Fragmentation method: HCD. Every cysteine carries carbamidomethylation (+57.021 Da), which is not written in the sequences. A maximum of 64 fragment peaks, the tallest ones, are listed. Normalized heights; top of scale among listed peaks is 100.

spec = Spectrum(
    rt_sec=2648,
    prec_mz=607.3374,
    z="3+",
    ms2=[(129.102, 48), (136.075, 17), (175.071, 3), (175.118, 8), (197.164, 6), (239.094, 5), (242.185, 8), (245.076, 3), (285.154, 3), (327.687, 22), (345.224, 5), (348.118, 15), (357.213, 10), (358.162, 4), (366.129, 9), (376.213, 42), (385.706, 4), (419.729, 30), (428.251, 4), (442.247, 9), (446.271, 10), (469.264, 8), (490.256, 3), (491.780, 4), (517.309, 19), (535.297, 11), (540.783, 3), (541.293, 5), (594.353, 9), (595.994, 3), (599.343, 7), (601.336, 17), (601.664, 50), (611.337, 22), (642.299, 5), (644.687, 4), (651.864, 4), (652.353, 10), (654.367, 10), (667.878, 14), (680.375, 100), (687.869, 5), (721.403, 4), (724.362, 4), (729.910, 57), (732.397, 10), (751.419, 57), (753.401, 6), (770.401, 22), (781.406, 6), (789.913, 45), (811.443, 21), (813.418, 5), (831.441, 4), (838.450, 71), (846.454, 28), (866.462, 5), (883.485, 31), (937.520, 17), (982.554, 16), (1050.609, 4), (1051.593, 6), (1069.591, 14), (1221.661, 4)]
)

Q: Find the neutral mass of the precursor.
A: Neutral mass: 1818.990 Da; formula: (m/z − 1.00728) × 3.

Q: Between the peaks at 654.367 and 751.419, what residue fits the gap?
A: The separation is 97.052, consistent with proline (P) at residue mass 97.053.

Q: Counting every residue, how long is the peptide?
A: 17 amino acid residues.

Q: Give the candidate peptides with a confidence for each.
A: KIDELGNLVSPHATGIR
Certainty: near certain

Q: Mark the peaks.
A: 175.118 = y1, 242.185 = b2, 245.076 = int(DE), 285.154 = int(LGN), 327.687 = y6^2, 345.224 = y3, 357.213 = b3, 358.162 = int(IDE), 376.213 = y7^2, 385.706 = b7^2, 419.729 = y8^2, 442.247 = b8^2, 446.271 = y4, 469.264 = y9^2, 491.780 = b9^2, 517.309 = y5, 535.297 = b10^2, 599.343 = b5, 601.336 = parent-H2O^3, 601.664 = parent-NH3^3, 611.337 = y12^2, 652.353 = b12^2, 654.367 = y6, 667.878 = y13^2, 687.869 = b13^2, 732.397 = y14^2, 751.419 = y7, 770.401 = b7, 781.406 = y15-NH3^2, 789.913 = y15^2, 838.450 = y8, 846.454 = y16^2, 866.462 = b8-NH3, 883.485 = b8, 937.520 = y9, 982.554 = b9, 1050.609 = y10, 1069.591 = b10, 1221.661 = y12

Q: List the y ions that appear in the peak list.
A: y1, y3, y4, y5, y6, y7, y8, y9, y10, y12, y13, y14, y15 and y16.

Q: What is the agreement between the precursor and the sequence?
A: Theoretical m/z 607.3390; mass error -2.6 ppm.

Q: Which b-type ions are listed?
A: b2, b3, b5, b7, b8, b9, b10, b12 and b13.